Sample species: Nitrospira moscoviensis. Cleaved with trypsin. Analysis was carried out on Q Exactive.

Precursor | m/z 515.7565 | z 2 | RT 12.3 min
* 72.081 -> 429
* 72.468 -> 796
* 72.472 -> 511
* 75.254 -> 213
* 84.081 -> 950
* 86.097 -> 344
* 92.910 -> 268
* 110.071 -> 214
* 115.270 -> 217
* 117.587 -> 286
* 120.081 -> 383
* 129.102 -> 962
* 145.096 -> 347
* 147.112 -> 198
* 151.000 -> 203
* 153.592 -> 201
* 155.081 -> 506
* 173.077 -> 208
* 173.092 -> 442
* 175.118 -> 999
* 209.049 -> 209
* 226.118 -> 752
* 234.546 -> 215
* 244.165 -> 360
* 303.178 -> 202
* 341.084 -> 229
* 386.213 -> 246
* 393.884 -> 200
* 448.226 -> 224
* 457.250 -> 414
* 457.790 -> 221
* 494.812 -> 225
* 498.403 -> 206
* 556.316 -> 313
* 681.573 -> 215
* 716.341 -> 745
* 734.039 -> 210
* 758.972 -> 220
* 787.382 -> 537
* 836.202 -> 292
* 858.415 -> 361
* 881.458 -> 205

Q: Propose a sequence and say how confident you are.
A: ATAAC(cam)VAGGPR
P(correct): 99%
Competing matches: none close

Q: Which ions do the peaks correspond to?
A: 72.081 (Imm-V), 145.096 (a2), 155.081 (b2-H2O), 173.092 (b2), 175.118 (y1), 226.118 (b3-H2O), 386.213 (y4), 457.250 (y5), 556.316 (y6), 716.341 (y7), 787.382 (y8), 858.415 (y9)

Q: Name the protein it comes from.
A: HEAT repeat domain-containing protein (NITMOv2_4497, A0A0K2GIV6), residues 24 to 34.

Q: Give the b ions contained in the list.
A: b2.

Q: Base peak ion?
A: The ion observed at m/z 175.118 is y1. It represents the last residue (R), charge 1+.

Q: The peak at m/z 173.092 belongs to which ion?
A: m/z 173.092 corresponds to b2, i.e. the first 2 residues (AT), charge 1+.